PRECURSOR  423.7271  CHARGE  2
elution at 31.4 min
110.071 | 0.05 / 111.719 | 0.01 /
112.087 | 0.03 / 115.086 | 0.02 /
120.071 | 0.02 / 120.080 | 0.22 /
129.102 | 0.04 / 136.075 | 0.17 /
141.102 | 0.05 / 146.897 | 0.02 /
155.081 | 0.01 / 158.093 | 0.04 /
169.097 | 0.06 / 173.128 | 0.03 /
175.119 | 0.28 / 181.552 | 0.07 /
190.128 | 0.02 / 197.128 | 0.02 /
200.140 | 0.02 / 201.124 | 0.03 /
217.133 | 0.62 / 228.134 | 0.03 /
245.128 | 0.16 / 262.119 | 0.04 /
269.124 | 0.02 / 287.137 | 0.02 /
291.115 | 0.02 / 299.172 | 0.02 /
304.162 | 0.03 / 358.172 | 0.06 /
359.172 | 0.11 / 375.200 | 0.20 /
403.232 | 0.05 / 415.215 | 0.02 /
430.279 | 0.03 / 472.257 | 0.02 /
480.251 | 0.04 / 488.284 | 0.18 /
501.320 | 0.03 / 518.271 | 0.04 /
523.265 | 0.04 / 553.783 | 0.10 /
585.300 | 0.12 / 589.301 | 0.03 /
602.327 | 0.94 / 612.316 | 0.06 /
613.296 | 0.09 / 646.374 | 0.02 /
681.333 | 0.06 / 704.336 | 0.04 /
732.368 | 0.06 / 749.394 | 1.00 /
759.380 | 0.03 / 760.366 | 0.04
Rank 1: PFNLAER (firm, 99%)
Modifications: none; Calculated monoisotopic mass: 845.4396 Da; Mass error: +0.1 ppm; Matched intensity: 76%; Backbone bonds with an ion: 6 of 6
Labelled peaks:
175.119: y1
304.162: y2
375.200: y3
488.284: y4
602.327: y5
749.394: y6
245.128: b2
359.172: b3
472.257: b4
158.093: y1-NH3
287.137: y2-NH3
358.172: y3-NH3
585.300: y5-NH3
732.368: y6-NH3
217.133: a2
415.215: prec-NH3^2+
200.140: int NL-CO
228.134: int NL
262.119: int FN
299.172: int NLA
112.087: immonium R-NH3
120.080: immonium F

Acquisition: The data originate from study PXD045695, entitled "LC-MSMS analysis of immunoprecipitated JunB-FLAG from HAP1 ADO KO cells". This one is from Homo sapiens. The study asks whether N-terminal cysteine proteins are acetylated by NatA or oxidised by the oxygen-sensing enzyme ADO. Here, FLAG-tagged JunB was immunoprecipitated from ADO knockout HAP1 cells treated with control siRNA or siRNA against NAA10 or NAA20, with two biological replicates each. The JunB N-terminal acetylation status was then determined by LC-MS/MS. Conditions of this sample: strain: HAP1; material: cells; genotype: ADO knockout, transfected with JUNB-FLAG plasmid; health: chronic myelogenous leukemia derived cell line; treatment: non-targeting control siRNA; dose: 25 nM siRNA; medium: IMDM; extract: JUNB-FLAG immunoprecipitation (Flag-Trap), Arg-C digest. Acquisition details: instrument Orbitrap Eclipse, fragmentation HCD.